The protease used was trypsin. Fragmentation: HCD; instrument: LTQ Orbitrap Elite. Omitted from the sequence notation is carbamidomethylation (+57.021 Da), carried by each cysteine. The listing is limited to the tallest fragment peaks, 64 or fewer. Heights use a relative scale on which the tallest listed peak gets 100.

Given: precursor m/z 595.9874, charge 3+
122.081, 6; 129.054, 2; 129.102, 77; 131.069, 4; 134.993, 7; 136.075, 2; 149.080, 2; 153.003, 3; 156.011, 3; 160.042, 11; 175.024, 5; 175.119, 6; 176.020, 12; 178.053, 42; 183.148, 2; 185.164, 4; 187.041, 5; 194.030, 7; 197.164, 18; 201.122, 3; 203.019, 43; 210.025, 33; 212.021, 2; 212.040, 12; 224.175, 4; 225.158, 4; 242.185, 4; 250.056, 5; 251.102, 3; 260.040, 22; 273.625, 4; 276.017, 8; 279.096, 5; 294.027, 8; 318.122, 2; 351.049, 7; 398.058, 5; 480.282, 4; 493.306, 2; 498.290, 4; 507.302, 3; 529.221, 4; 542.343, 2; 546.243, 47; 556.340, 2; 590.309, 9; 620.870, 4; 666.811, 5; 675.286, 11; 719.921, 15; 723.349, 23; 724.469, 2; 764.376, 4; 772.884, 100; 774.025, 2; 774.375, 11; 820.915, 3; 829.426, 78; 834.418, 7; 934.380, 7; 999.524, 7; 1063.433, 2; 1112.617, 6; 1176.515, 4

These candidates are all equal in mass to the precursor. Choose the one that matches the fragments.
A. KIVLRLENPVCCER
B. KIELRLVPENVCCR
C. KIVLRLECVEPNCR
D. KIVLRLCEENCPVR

Option: C; peptide: KIVLRLECVEPNCR. b and y ions with a match: 9 for A, 5 for B, 13 for C and 8 for D.

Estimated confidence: 99%
Ion assignments:
- 175.119: y1
- 224.175: b2-18
- 225.158: b2-17
- 242.185: b2
- 273.625: y4^2
- 318.122: y2-17
- 498.290: b8-17^2
- 529.221: y4-17
- 546.243: y4
- 556.340: b9^2
- 590.309: precursor-17^3
- 666.811: y10^2
- 675.286: y5
- 723.349: y11^2
- 764.376: y12-17^2
- 772.884: y12^2
- 820.915: y13-17^2
- 829.426: y13^2
- 934.380: y7
- 1063.433: y8
- 1176.515: y9